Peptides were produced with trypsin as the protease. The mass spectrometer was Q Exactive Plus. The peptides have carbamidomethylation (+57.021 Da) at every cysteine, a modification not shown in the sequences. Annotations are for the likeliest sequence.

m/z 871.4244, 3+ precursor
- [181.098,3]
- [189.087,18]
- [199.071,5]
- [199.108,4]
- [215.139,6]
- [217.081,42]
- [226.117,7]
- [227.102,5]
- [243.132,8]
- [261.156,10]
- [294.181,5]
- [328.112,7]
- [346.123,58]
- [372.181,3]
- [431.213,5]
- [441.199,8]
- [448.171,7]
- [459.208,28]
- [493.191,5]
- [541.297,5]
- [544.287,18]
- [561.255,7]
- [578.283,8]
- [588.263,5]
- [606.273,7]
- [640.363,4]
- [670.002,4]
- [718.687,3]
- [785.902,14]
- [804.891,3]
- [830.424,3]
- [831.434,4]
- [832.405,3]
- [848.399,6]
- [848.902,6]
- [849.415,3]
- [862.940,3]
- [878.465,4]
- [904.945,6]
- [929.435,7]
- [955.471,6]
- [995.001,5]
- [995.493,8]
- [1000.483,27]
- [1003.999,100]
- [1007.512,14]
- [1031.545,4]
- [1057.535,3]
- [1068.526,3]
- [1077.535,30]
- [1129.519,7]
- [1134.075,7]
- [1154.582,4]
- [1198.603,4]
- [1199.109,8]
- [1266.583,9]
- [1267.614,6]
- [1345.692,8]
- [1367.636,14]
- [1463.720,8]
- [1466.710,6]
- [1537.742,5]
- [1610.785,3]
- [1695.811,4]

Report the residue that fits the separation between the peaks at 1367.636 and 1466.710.
That is a gap of 99.074, so it matches valine (V) (residue mass 99.068).

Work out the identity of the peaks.
y_2 +NK = 261.156 | y_4 +PW = 544.287 | y_7 +SSN = 832.405 | y_9 +PA = 1000.483 | y_10 +E = 1129.519 | y_11 +H = 1266.583 | y_12 +T = 1367.636 | y_13 +V = 1466.710 | y_14 +A = 1537.742 | y_15++ +A = 804.891 | y_16 +S = 1695.811 | y_16++ = 848.399 | y_17++ +L = 904.945 | y_18++ +T = 955.471 | y_19++ +P = 1003.999 | y_20++ +F = 1077.535 | y_21++ +L = 1134.075 | y_22++ +E = 1198.603 | b_2 +SE = 217.081 | b_3 +E = 346.123 | b_4 +L = 459.208 | b_5 +F = 606.273 | y_19-H2O++ = 995.001 | y_19-NH3++ = 995.493 | y_20-H2O++ = 1068.526 | b_2-H2O = 199.071 | b_3-H2O = 328.112 | b_4-H2O = 441.199 | b_5-H2O = 588.263 | b_10-H2O = 1057.535 | a_2 = 189.087 | a_4 = 431.213 | a_5 = 578.283 | int. PT-H2O = 181.098 | int. PT = 199.108 | int. TL = 215.139 | int. EP = 227.102 | int. EL = 243.132 | int. PTLSAA = 541.297 | y_16++ 13C = 848.902 | y_22++ 13C = 1199.109

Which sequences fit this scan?
#1 SEELFPTLSAAVTHEPASSNPWNK [99%]

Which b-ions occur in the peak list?
b2, b3, b4 and b5.